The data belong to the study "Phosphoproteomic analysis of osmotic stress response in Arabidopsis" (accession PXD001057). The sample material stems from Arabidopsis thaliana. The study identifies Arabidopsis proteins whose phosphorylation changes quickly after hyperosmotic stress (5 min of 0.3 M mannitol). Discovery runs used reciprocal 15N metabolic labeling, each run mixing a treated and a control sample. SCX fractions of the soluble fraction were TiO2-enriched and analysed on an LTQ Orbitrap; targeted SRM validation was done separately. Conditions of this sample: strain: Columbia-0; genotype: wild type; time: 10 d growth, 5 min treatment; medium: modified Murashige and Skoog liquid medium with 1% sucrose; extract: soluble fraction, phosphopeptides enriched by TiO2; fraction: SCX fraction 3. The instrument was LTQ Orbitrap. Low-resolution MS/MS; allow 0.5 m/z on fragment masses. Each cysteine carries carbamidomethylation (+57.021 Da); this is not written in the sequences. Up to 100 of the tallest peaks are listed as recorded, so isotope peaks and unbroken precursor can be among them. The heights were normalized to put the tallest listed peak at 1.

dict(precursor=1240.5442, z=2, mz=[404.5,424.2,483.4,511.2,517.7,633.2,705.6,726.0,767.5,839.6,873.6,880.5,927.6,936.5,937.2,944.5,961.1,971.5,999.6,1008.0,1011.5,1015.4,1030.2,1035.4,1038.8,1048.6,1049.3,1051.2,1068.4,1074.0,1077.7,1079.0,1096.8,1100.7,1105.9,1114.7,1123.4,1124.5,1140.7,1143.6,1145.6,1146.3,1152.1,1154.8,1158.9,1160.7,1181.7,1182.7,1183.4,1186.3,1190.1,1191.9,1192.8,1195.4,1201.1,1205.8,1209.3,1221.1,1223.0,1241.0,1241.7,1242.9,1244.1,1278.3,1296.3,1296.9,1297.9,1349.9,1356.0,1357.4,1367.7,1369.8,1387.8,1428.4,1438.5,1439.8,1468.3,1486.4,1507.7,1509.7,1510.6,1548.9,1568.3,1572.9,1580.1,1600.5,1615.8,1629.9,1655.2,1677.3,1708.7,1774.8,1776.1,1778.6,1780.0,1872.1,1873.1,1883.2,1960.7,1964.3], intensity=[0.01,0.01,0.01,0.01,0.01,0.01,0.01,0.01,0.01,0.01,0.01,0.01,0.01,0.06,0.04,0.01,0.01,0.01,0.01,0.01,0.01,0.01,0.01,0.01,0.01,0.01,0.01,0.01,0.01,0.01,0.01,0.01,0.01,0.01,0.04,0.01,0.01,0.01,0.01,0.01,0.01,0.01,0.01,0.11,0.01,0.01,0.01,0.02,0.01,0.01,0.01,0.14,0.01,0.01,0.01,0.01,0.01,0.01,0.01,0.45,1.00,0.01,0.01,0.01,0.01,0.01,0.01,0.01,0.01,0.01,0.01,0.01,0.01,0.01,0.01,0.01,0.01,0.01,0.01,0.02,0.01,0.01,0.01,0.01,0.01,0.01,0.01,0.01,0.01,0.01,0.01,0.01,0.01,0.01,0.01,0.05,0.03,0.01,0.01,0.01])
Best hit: TAPDGS(+79.97)PPPAAAAGDEDIYSIDAAK
Conf.: confident, 99%
Runners-up: -
PTMs: phosphorylation on S6; Formula: C103H159N26O43P; Error: -2.2 ppm; Explained intensity: 23%; Bond coverage: 11 of 24; Neutral mass: 2479.074 Da; Order not shown by the fragments: P3-D4, G5-S6, P8-A10, G14-D15, E16-D17, Y19-K25
Assigned peaks: 424.2 -> b5-H2O, 511.2 -> b6-H3PO4, 767.5 -> y7, 873.6 -> b10-H3PO4, 880.5 -> y8, 927.6 -> y19-H2O++, 936.5 -> y19++, 944.5 -> b11-H3PO4, 1015.4 -> b12-H3PO4, 1048.6 -> y21++, 1124.5 -> y10, 1143.6 -> b14-H3PO4, 1154.8 -> y23++, 1190.1 -> y24++, 1191.9 -> p-H3PO4++, 1296.9 -> y12, 1297.9 -> y12 isotope, 1367.7 -> y13, 1387.8 -> b16-H3PO4, 1509.7 -> y15, 1510.6 -> y15 isotope, 1600.5 -> b17, 1615.8 -> b18-H3PO4, 1774.8 -> y18, 1778.6 -> b19-H3PO4, 1872.1 -> y19, 1873.1 -> y19 isotope